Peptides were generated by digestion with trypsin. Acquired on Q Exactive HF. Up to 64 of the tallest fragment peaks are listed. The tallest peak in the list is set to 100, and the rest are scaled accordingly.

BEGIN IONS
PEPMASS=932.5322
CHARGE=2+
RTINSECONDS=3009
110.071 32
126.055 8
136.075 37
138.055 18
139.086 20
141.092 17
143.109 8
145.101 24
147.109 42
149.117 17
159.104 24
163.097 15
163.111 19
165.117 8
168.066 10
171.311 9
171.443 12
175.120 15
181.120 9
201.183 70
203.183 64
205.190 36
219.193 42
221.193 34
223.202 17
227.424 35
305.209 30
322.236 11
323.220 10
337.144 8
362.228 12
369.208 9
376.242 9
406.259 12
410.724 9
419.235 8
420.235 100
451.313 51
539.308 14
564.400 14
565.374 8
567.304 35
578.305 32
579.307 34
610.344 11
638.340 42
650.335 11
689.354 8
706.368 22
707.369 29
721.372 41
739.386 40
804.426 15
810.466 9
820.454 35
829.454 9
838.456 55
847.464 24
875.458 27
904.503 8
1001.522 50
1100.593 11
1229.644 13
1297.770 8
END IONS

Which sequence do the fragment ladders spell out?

From precursor m/z 932.5322 and charge 2+, the neutral mass comes to 1863.050 Da.

Beginning at water plus a proton (19.018), read the y ions from the C-terminus:
y1 451.313: +432.295 = K(+304.21)
y2 564.400: +113.087 = L/I
y ion 1297.770: +733.370 = an open gap
Between the last y ion and the whole peptide (MH+): 566.29 = a gap that fits D + F, or D + M(+15.99), or M + M, after taking off the terminal +304.21 (order open)

b-ion series, N-terminus onward, starting at 1.007 (a proton):
b1 420.235: +419.228 = D with the terminal +304.21
b2 567.304: +147.069 = F
b3 638.340: +71.036 = A
b4 739.386: +101.046 = T
b5 838.456: +99.070 = V
b6 1001.522: +163.066 = Y
b7 1100.593: +99.071 = V
b8 1229.644: +129.051 = E
Difference between MH+ less water and the last b ion: 616.40 = an open gap

Joining the ladders at b 1229.644 and y 564.400: 71.02 = A

Matched to [iTRAQ8plex]-DFATVYVEAIK[iTRAQ8plex], 1863.060 Da calc. The ladders do not distinguish L from I.

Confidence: 99%
Peak annotations: {"y1": 451.313, "y2": 564.400, "y9": 1297.770, "b1": 420.235, "b2": 567.304, "b3": 638.340, "b4": 739.386, "b5": 838.456, "b6": 1001.522, "b7": 1100.593, "b8": 1229.644, "b4-H2O": 721.372, "b5-H2O": 820.454, "a2": 539.308, "a3": 610.344, "a5": 810.466, "imm Y": 136.075, "intact tag": 305.209}